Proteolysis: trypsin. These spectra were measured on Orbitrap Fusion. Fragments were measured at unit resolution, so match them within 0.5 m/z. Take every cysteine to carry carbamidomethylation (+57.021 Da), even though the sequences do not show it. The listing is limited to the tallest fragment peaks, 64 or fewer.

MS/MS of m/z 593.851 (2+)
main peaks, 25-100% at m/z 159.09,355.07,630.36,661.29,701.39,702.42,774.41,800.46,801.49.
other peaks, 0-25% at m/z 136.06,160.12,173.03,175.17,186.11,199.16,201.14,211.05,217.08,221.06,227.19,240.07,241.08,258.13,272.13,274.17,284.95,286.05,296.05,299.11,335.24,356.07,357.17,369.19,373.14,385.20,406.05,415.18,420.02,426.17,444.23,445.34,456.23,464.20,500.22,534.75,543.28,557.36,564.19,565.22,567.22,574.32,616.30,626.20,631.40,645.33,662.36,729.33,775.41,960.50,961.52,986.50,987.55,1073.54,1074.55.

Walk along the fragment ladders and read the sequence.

The precursor has m/z 593.851 and charge 2+, which gives a neutral mass of 1185.687 Da.

Reading from the C-terminal end, the y series starts at water plus a proton (19.018):
y1 175.17: +156.15 = R
y 444.23: +269.06 = a gap (could be L/I + R, in either order)
y 543.28: +99.05 = V
y 630.36: +87.08 = S
y 701.39: +71.03 = A
y 800.46: +99.07 = V
y 986.50: +186.04 = W
y 1073.54: +87.04 = S
Beyond the last y ion, up to the whole peptide (MH+): 113.15 = L/I

From a start of one proton (1.007), the b ions read from the N-terminal end:
b2 201.14: +200.13 = a gap (could be A + E, or L/I + S, or T + V, in either order)
b 557.36: +356.22 = a stretch that the mass alone does not identify

Together the steps give LSWVASV{269.06}R, with each open stretch written as its mass. I and L are not distinguished.

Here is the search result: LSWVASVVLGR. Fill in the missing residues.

The gap of 269.06 is VLG, calculated 269.174.
The peptide's calculated mass is 1185.687 Da.

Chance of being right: 0.99
Annotation: 159.09 is immonium W; 173.03 is a2; 175.17 is y1; 201.14 is b2; 272.13 is y5++; 369.19 is b3-H2O; 426.17 is y4-H2O; 444.23 is y4; 543.28 is y5; 557.36 is b5; 616.30 is a6; 626.20 is b6-H2O; 630.36 is y6; 631.40 is y6 isotope; 701.39 is y7; 702.42 is y7 isotope; 800.46 is y8; 801.49 is y8 isotope; 986.50 is y9; 987.55 is y9 isotope; 1073.54 is y10; 1074.55 is y10 isotope